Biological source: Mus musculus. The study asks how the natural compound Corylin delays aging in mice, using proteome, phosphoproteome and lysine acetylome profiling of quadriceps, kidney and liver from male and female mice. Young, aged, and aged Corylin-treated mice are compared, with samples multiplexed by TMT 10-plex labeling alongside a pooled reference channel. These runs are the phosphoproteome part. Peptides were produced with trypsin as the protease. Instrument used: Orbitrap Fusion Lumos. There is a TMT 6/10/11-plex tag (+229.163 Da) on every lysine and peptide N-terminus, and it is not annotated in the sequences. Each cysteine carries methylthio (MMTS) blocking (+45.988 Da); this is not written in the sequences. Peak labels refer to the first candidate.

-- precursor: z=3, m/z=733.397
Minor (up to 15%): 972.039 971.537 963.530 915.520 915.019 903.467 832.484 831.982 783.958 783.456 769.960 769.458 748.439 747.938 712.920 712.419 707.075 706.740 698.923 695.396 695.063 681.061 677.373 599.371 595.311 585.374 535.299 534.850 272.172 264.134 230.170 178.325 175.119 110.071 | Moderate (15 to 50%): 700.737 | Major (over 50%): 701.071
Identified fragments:
  175.119 y1
  230.170 whole tag
  272.172 y2
  534.850 b5²⁺
  535.299 y5-H3PO4
  599.371 b6²⁺
  677.373 y7-H3PO4
  700.737 prec-H3PO4³⁺
  712.419 b8²⁺
  712.920 b8²⁺ M+1
  747.938 b9²⁺
  748.439 b9²⁺ M+1
  783.456 b10²⁺
  783.958 b10²⁺ M+1
  831.982 b11²⁺
  832.484 b11²⁺ M+1
  903.467 y9-H3PO4
  915.019 b13-H3PO4²⁺
Likeliest peptide: VKPEREPEAAPPS[Phospho]PR
Posterior probability: 99%
Mods: phosphorylation on S13
Formula: C88[13C]8H159N24[15N]2O30P
Calculated mass: 2197.1662 Da
Backbone bonds with an ion: 8 of 14
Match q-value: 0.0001
Protein match: DNA excision repair protein ERCC-5 (Ercc5, P35689)
Residues: 329-343
Order not fixed by the main ion series: V1-R5, P7-E8, P12-S13